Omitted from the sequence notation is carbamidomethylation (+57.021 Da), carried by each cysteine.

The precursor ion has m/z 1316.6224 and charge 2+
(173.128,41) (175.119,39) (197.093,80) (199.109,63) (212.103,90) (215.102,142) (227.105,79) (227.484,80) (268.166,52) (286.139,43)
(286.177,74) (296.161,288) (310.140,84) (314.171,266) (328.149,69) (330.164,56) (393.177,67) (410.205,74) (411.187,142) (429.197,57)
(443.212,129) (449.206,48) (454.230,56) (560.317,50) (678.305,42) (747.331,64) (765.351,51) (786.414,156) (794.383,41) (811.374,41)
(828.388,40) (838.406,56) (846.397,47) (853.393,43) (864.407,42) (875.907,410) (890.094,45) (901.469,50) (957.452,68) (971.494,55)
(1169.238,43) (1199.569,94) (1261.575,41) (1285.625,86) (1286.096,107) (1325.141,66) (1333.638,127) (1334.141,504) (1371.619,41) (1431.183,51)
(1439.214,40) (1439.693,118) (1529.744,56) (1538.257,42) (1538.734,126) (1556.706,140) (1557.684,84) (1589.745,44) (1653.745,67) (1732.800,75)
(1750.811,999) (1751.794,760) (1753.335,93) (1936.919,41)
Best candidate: TTTYTQSVPPGQGDLEYQMSTTAR [0.90]
Mods: none
Chemical formula: C111H174N30O42S
Error: +6.8 ppm
Intensity explained: 32%
Precursor neutral mass: 2631.230 Da
Order not fixed by the main ion series: T1-Q6, S7-V8, G11-Q12, G13-D14, L15-E16, Q18-A23
Annotated peaks:
(173.128,41)(?) (175.119,39)(y1) (197.093,80)(?) (199.109,63)(?) (212.103,90)(?) (215.102,142)(?) (227.105,79)(?) (227.484,80)(?) (268.166,52)(?) (286.139,43)(b3-18)
(286.177,74)(?) (296.161,288)(?) (310.140,84)(?) (314.171,266)(?) (328.149,69)(?) (330.164,56)(?) (393.177,67)(internal YTQ) (410.205,74)(?) (411.187,142)(?) (429.197,57)(?)
(443.212,129)(?) (449.206,48)(b4-18) (454.230,56)(?) (560.317,50)(?) (678.305,42)(b6-18) (747.331,64)(?) (765.351,51)(b7-18) (786.414,156)(?) (794.383,41)(y7) (811.374,41)(?)
(828.388,40)(?) (838.406,56)(?) (846.397,47)(?) (853.393,43)(?) (864.407,42)(b8-18) (875.907,410)(y16^2) (890.094,45)(?) (901.469,50)(?) (957.452,68)(y8) (971.494,55)(?)
(1169.238,43)(?) (1199.569,94)(y10) (1261.575,41)(?) (1285.625,86)(?) (1286.096,107)(?) (1325.141,66)(?) (1333.638,127)(?) (1334.141,504)(?) (1371.619,41)(y12) (1431.183,51)(?)
(1439.214,40)(?) (1439.693,118)(?) (1529.744,56)(?) (1538.257,42)(?) (1538.734,126)(?) (1556.706,140)(y14) (1557.684,84)(?) (1589.745,44)(?) (1653.745,67)(y15) (1732.800,75)(y16-18)
(1750.811,999)(y16) (1751.794,760)(?) (1753.335,93)(?) (1936.919,41)(y18)

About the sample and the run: The sample comes from Bos taurus. The protein sample was treated with trypsin for digestion. Acquisition: HCD on Q Exactive HF.